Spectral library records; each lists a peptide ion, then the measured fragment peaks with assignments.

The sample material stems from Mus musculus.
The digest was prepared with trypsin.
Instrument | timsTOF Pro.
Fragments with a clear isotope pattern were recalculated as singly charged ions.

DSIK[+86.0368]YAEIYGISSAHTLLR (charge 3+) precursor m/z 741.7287
316.150 2 b3
328.224 2 int IK[+86.0368]
345.138 2
381.180 2
400.181 3
427.296 2
435.267 2
449.240 2 int K[+86.0368]YA
488.237 2
502.284 3
512.274 2 b4-H2O
526.360 5
530.282 19 b4
533.247 2
600.319 4
605.378 2
630.679 3
639.392 2 y5
647.338 5
676.338 2
685.384 2
693.346 11 b5
704.056 2
743.350 5
747.456 4
797.451 3
798.472 2
807.383 2
810.422 2
812.829 2
819.718 2
831.443 2
838.444 2 y15-H2O²⁺
844.487 2
851.071 2
884.497 19 y8
893.424 3 b7
903.488 3
910.517 7
956.509 2
959.522 12
1054.605 12 y10
1056.611 3
1058.603 2
1082.603 11
1171.687 2
1183.695 3
1217.669 16 y11
1238.693 2
1330.757 14 y12
1418.875 3
1460.793 8
1463.786 4
1466.761 3
1480.660 2
1484.879 12
1530.830 47 y14
1693.896 100 y15
1891.010 4 y16-NH3
1908.027 64 y16
2021.113 34 y17
2188.185 13
2205.172 8
2223.174 50 prec
Reliability: 0.90

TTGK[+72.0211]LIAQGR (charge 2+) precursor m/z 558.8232
203.103 1 b2
371.230 2 int GK[+72.0211]L
431.237 18 y4
460.241 12 b4
499.295 1 y9-H2O²⁺
499.793 1 y9-H2O²⁺ M+1
540.815 2
541.332 1
544.321 25 y5
555.314 2 b5-H2O
574.328 2
657.406 34 y6
668.401 4 b6-H2O
686.410 8 b6
739.441 1 b7-H2O
757.445 2 b7
775.479 1
857.524 4 y7
885.508 3 b8
904.468 2
914.542 35 y8
1015.592 5 y9
1054.605 4
1082.628 1
1098.626 19
1115.495 1
1116.640 100 prec
Reliability: 0.90

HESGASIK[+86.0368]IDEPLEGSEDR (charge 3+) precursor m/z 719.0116
290.143 1 y2
340.191 3
358.161 2 int IDE
359.170 2
419.189 2 y3
442.710 2 y8-H2O²⁺
443.248 1 int K[+86.0368]ID
482.199 2 b5
498.224 1
506.217 4 y4
539.778 1
554.279 2
556.319 1
563.242 24 y5
569.233 2 b6
572.292 4 int K[+86.0368]IDE
621.285 2 y11-H2O²⁺
658.643 1
664.301 4 b7-H2O
676.835 3
682.315 41 b7
686.391 1
690.913 1
692.284 8 y6
699.341 18
715.368 1
769.345 2
805.372 6 y7
826.459 1
884.405 4 y8-H2O
887.499 2
896.447 94 b8
902.422 100 y8
981.537 2 a9
991.453 1
991.523 3 b9-H2O
1009.533 48 b9
1013.449 3 y9-H2O
1031.470 13 y9
1124.560 16 b10
1127.479 10
1146.493 48 y10
1225.611 5 a11
1235.594 5 b11-H2O
1241.566 1 y11-H2O
1253.604 57 b11
1255.624 2
1259.576 34 y11
1350.654 7 b12
1445.740 2 b13-H2O
1455.677 2
1463.742 10 b13
1473.710 19 y12
1586.794 1 y13
1592.784 19 b14
1649.804 3 b15
1862.355 2
2118.970 2
2131.853 1
2135.357 1
2137.016 20
2152.104 4
2155.022 59 prec
2158.070 46
Reliability: 0.90